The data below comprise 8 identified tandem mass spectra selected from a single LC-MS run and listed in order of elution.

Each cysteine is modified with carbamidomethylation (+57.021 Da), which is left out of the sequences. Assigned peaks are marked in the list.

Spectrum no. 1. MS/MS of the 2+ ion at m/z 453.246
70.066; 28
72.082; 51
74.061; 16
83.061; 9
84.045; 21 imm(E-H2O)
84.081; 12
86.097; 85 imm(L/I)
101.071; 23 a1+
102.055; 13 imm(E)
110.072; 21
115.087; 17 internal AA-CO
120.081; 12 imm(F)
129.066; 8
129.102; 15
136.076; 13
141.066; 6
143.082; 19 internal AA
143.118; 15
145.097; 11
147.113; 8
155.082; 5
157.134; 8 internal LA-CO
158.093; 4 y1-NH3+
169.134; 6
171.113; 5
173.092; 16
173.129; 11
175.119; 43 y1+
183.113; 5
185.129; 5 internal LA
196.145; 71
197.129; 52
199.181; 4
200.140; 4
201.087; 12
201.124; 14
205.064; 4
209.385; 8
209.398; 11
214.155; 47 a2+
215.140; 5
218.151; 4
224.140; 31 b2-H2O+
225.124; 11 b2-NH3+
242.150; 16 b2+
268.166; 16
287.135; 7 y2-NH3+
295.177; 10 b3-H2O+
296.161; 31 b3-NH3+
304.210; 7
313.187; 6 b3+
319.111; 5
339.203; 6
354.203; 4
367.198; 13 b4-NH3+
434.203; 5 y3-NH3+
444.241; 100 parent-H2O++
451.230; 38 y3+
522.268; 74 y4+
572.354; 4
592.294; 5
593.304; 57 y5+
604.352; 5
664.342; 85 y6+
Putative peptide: QLAAAFER
Match probability: 0.99
PTMs: none | Calculated monoisotopic mass: 904.4767 Da | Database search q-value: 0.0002

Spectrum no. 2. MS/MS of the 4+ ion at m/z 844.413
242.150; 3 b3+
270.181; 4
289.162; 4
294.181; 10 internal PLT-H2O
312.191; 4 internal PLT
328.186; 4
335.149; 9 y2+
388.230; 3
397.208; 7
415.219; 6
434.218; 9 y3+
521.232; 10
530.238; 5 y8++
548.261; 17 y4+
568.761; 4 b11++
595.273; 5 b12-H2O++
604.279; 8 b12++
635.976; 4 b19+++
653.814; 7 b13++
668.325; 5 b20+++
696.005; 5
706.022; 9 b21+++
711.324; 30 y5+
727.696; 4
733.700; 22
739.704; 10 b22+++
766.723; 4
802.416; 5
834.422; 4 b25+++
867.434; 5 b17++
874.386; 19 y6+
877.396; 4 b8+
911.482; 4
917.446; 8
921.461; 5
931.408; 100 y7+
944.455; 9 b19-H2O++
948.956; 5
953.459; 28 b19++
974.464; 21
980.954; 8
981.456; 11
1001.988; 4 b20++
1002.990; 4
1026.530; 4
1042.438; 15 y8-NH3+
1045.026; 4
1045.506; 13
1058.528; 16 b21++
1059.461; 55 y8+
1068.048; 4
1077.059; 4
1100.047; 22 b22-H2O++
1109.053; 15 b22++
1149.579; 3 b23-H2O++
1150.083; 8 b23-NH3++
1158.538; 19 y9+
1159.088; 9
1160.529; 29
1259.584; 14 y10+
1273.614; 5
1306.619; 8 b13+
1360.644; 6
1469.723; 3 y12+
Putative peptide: LAGVDHM[Oxidation]HTGTAVGKLEGDPLTVQGYYNVCR
Match probability: 0.99
PTMs: oxidation on M7 | Calculated monoisotopic mass: 3373.6183 Da | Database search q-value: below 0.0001

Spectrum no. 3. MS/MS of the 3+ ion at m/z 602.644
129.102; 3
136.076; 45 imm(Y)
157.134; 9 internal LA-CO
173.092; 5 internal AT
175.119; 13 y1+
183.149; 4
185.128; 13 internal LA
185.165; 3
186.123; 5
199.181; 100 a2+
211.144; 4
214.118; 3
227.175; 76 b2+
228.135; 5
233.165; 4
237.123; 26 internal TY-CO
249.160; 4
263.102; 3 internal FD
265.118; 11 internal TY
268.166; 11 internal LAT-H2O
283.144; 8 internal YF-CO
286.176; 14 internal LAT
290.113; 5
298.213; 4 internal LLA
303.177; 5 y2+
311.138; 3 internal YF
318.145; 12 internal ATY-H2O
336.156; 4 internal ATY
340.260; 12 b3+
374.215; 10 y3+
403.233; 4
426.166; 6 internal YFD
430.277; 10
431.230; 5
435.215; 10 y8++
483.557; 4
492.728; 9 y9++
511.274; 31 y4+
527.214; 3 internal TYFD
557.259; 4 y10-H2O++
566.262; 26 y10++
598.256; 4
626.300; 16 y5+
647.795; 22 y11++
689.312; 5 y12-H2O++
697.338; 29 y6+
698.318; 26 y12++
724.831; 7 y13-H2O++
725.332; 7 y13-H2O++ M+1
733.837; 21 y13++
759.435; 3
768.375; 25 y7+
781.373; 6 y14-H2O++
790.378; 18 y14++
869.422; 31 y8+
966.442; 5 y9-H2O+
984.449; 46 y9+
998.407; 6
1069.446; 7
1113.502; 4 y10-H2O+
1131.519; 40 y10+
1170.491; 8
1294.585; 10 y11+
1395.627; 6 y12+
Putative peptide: LLLATYFDTAADHAQR
Match probability: 0.99
PTMs: none | Calculated monoisotopic mass: 1804.9108 Da | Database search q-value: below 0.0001

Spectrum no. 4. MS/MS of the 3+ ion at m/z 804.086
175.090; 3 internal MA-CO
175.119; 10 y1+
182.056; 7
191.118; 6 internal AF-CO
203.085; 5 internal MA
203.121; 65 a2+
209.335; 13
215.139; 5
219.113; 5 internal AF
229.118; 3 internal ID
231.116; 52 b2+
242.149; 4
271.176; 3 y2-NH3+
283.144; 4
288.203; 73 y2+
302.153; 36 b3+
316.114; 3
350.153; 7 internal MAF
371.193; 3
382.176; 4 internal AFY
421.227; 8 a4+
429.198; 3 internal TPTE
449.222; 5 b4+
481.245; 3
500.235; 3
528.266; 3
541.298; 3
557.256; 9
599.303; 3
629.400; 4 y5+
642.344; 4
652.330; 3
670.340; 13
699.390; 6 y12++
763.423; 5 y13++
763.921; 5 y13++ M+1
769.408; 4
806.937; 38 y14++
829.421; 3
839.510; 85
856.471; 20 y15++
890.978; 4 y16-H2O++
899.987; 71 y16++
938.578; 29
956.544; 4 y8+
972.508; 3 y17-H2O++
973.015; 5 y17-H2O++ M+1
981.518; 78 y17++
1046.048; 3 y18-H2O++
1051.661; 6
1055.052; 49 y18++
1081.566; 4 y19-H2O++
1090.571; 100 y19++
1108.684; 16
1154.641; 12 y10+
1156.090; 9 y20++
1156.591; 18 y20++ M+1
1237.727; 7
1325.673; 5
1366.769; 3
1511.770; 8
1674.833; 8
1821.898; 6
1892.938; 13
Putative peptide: VMAFYSVSQSRPTPTELIDLR
Match probability: 0.99
PTMs: none | Calculated monoisotopic mass: 2409.2362 Da | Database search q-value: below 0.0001

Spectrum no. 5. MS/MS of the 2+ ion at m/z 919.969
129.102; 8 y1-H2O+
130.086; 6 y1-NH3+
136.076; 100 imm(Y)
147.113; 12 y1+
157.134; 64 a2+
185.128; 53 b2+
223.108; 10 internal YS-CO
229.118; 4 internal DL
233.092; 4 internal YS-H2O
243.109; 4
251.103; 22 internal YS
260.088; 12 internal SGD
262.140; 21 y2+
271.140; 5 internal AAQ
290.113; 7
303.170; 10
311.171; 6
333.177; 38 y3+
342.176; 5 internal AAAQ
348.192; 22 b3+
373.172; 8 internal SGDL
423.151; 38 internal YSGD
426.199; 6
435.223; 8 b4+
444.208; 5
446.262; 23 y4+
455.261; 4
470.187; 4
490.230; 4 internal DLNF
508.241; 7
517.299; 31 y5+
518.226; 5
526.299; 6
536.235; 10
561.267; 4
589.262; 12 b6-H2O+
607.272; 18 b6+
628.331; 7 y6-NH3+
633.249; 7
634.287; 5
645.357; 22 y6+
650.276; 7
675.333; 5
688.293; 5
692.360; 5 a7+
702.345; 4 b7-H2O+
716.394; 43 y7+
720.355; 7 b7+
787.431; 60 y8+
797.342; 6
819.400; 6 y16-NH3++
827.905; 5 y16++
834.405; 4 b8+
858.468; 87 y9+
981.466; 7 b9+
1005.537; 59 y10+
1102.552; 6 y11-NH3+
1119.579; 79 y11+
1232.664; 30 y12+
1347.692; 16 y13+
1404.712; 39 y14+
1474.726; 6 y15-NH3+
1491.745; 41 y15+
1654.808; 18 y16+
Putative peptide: AIYSGDLNFAAAQALADK
Match probability: 0.99
PTMs: none | Calculated monoisotopic mass: 1837.9210 Da | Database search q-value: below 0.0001

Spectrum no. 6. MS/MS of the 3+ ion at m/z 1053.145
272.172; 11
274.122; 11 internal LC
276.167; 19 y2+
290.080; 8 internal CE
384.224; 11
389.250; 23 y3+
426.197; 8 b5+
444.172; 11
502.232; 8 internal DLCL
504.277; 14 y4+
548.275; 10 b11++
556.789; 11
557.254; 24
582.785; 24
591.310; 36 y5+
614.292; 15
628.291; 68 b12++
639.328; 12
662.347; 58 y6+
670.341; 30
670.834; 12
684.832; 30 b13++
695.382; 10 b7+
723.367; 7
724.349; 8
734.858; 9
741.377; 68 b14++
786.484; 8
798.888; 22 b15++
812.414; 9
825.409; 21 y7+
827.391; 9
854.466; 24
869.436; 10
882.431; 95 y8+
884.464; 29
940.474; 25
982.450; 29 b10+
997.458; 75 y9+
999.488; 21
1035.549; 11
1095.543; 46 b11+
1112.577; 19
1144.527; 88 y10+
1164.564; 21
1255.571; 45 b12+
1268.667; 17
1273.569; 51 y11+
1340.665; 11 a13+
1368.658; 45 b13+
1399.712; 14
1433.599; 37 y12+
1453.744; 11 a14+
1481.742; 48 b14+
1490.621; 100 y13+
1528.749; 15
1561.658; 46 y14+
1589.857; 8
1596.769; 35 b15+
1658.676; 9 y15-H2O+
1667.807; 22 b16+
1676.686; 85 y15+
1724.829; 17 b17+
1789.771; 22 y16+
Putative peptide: AGPAELRDGDLCLIDAGCEFDGYASDITR
Match probability: 0.99
PTMs: only the fixed ones | Calculated monoisotopic mass: 3156.4128 Da | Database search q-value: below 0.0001

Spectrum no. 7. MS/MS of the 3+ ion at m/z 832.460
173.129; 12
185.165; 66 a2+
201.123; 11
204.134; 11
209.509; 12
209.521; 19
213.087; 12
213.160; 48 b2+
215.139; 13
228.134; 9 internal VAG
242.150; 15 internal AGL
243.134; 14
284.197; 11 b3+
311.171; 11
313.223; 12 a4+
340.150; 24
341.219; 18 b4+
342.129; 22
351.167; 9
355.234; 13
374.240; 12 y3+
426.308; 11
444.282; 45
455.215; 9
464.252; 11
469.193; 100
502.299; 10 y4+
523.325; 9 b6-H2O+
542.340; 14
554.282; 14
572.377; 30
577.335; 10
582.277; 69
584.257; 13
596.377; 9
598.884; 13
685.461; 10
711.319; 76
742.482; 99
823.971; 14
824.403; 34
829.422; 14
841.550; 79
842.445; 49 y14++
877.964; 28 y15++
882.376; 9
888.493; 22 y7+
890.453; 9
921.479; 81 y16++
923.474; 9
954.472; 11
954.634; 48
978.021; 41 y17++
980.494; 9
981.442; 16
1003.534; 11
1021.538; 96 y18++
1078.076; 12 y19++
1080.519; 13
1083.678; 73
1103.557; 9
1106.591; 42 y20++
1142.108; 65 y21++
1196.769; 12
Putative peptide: LVAGLSLSAPADRLQDSWLQNLK
Match probability: 0.99
PTMs: none | Calculated monoisotopic mass: 2494.3544 Da | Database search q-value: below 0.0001

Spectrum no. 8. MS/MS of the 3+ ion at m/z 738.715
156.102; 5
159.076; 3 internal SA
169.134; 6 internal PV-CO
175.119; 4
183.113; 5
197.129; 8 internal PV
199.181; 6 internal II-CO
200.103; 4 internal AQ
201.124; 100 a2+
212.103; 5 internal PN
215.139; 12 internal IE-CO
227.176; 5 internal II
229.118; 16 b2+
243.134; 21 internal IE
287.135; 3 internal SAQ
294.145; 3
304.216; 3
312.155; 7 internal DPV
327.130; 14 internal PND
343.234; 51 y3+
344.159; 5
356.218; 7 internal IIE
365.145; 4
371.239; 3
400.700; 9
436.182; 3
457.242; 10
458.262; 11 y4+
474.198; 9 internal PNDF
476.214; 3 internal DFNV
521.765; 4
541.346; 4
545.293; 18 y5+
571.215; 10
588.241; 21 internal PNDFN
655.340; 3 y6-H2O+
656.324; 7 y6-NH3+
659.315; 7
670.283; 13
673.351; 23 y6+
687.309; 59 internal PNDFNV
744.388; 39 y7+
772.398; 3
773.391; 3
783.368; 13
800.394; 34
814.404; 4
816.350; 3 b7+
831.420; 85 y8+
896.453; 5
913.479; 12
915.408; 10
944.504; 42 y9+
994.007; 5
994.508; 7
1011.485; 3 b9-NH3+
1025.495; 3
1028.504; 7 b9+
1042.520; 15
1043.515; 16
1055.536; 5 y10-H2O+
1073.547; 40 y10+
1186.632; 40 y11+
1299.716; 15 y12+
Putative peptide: DIPNDFNVIIEISAQSDPVK
Match probability: 0.99
PTMs: none | Calculated monoisotopic mass: 2213.1216 Da | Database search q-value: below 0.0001

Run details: Sample source (organism): Cupriavidus necator H16. The sample: strain: H16 (DSM 428); genome: GCA_000009285.2; material: whole cells; setting: chemostat steady state; medium: minimal medium, ammonium limitation (fructose carbon source); dilution rate: 0.20 per hour. The proteins were cleaved with trypsin. These are HCD spectra acquired on Q Exactive HF.